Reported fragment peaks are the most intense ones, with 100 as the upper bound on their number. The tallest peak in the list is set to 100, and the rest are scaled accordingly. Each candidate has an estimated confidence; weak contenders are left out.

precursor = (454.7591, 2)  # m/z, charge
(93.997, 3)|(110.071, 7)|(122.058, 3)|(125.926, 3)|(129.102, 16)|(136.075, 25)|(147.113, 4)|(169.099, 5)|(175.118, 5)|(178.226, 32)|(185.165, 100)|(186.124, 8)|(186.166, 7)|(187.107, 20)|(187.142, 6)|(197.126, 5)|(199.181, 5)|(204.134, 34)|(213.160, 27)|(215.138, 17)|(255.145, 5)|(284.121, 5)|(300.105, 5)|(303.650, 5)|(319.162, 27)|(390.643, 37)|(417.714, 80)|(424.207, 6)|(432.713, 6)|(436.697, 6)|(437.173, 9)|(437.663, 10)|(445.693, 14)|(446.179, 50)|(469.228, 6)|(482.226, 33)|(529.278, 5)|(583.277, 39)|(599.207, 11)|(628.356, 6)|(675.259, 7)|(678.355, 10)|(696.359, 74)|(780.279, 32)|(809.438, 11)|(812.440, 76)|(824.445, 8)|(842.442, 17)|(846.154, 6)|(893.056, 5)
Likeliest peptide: VILTYDGK (99%)
Modifications: none | Molecular formula: C42H69N9O13 | Theoretical neutral mass: 907.5015 Da | Bond coverage: 7 of 7 | Source protein: Uncharacterized protein (I4F81_009291, A0ACC3C914) | Location: 355-362 | Measured neutral mass: 907.504 Da | Order not shown by the fragments: none
Peak assignments:
129.10 → y(1)-H2O
136.08 → immonium Y
147.11 → y(1)
185.17 → a(2)
186.12 → y(2)-H2O
186.17 → a(2) M+1
187.11 → y(2)-NH3
204.13 → y(2)
213.16 → b(2)
215.14 → internal LT
319.16 → y(3)
482.23 → y(4)
583.28 → y(5)
678.36 → y(6)-H2O
696.36 → y(6)
809.44 → y(7)

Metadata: Species of origin: Pyropia haitanensis. Sample details: material: thalli; treatment: desiccation to 5% relative water content. Digested with trypsin. Spectra from Orbitrap Fusion Lumos, fragmentation method HCD.